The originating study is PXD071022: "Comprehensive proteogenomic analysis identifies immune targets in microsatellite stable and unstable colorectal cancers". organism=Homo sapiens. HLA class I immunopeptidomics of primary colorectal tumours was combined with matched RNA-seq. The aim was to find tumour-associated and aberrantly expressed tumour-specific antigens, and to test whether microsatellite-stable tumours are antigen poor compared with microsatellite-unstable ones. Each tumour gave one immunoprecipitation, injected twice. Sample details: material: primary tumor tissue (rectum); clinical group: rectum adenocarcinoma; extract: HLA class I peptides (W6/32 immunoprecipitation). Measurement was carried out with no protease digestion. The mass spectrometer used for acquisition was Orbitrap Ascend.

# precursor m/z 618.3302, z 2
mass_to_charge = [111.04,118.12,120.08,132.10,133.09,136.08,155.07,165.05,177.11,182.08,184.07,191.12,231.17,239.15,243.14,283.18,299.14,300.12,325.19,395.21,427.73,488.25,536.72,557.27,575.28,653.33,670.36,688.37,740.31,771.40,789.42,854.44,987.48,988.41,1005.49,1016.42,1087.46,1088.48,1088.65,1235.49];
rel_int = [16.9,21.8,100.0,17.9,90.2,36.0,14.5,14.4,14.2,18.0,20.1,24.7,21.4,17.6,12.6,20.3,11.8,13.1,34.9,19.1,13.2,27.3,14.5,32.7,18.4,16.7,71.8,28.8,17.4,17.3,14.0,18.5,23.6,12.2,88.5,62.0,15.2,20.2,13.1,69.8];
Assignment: NPIYSITTDVL
Posterior probability: 95%
Close rivals: none in contention
Formula: C56H90N12O19
Monoisotopic mass: 1234.6445 Da
Explained intensity: 38%
What each peak is: 132.10 y1 +L, 231.17 y2 +V, 325.19 b3 +NPI, 488.25 b4 +Y, 575.28 b5 +S, 688.37 b6 +I, 789.42 b7 +T, 1005.49 b9 +TD, 557.27 b5-H2O, 670.36 b6-H2O, 771.40 b7-H2O, 987.48 b9-H2O, 136.08 Imm-Y